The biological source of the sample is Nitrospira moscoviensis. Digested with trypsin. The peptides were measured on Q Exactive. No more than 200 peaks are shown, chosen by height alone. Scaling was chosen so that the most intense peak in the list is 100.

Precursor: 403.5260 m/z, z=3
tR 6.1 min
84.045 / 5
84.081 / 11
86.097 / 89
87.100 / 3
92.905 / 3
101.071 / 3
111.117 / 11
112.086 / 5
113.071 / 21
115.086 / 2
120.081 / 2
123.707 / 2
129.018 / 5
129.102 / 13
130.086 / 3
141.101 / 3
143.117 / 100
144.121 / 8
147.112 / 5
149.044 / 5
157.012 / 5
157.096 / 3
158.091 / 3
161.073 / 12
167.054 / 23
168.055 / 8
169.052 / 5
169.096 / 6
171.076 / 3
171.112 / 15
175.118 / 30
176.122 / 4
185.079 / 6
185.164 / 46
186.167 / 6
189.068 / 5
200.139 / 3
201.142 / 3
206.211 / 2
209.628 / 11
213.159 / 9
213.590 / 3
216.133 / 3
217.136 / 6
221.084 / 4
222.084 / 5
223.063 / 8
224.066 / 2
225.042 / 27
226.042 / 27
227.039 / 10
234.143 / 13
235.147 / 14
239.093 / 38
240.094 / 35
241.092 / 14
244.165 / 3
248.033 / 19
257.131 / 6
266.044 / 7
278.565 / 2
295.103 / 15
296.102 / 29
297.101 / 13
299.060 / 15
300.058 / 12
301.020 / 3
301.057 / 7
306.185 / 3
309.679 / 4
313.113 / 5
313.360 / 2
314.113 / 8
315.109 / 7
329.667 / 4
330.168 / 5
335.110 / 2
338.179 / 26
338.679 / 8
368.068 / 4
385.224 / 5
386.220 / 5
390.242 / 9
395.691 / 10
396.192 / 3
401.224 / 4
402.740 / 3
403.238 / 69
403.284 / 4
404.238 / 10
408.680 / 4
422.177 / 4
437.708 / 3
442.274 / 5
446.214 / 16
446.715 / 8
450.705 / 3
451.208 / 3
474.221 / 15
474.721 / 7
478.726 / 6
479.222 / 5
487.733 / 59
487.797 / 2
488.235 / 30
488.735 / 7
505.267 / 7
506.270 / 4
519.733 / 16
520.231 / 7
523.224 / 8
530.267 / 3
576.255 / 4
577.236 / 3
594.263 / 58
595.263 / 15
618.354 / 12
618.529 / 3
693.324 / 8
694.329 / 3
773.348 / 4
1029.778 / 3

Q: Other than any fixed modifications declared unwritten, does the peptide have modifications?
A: Yes, it carries oxidation on M3.

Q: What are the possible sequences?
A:
  GIM[Oxidation]TDQESRR - 99%

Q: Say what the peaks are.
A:
  84.045 E-H2O immonium
  86.097 L/I immonium
  87.100 L/I immonium isotope
  101.071 Q immonium
  112.086 R-NH3 immonium
  143.117 a(2)
  144.121 a(2) isotope
  158.091 y(1)-NH3
  171.112 b(2)
  175.118 y(1)
  176.122 y(1) isotope
  209.628 y(3)^2
  329.667 y(5)-NH3^2
  338.179 y(5)^2
  338.679 y(5)^2 isotope
  395.691 y(6)^2
  396.192 y(6)^2 isotope
  401.224 y(3)-NH3
  446.214 y(7)^2
  446.715 y(7)^2 isotope
  487.733 y(8)-CH4SO^2
  488.235 y(8)-CH4SO^2 isotope
  488.735 y(8)-CH4SO^2 2nd isotope
  519.733 y(8)^2
  520.231 y(8)^2 isotope
  530.267 y(4)-NH3
  773.348 y(6)-NH3

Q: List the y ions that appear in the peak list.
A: y1, y3, y5, y6, y7 and y8.